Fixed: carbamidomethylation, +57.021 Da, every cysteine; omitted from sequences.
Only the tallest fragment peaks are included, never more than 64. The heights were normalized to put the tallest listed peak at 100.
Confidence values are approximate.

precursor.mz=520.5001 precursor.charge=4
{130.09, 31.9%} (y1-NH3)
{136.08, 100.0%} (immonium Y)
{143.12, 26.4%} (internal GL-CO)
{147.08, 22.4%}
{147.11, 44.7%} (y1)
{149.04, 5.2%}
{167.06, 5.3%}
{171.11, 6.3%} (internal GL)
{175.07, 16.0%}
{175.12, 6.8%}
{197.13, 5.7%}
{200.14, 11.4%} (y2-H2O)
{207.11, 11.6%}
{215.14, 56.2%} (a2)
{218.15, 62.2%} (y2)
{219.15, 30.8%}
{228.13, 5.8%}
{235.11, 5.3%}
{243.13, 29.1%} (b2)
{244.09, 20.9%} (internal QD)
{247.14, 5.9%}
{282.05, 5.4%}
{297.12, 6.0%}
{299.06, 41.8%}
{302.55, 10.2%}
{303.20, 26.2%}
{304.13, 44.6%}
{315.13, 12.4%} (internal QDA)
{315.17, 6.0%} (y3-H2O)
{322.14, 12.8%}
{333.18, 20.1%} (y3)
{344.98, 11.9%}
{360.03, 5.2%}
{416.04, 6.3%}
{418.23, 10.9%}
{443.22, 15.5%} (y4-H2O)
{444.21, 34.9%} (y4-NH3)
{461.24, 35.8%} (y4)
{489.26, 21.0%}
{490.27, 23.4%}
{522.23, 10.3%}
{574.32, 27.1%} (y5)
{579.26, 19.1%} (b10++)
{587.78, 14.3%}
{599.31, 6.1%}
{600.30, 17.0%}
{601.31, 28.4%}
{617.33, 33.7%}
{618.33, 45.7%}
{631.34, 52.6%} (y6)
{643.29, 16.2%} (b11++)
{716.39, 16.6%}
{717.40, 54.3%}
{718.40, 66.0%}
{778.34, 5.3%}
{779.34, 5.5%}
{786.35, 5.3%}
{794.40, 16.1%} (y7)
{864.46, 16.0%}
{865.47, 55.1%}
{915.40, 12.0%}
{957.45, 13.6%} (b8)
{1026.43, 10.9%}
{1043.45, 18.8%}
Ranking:
1. LEGDNKYHAEQYGLQDAK [99%]
PTMs: none | Precursor mass error: +0.4 ppm | Explained intensity: 46% | Backbone bonds with an ion: 10 of 17 | Protein match: ubiquitinyl hydrolase 1 (KK1_010291, A0A151TVL2) | Protein's organism: Cajanus cajan | Observed mass: 2077.971 Da

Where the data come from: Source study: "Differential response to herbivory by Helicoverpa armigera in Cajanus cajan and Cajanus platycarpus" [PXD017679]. Species: Cajanus cajan. Sample conditions: material: leaf. Protein cleavage by trypsin. Instrument = Q Exactive HF.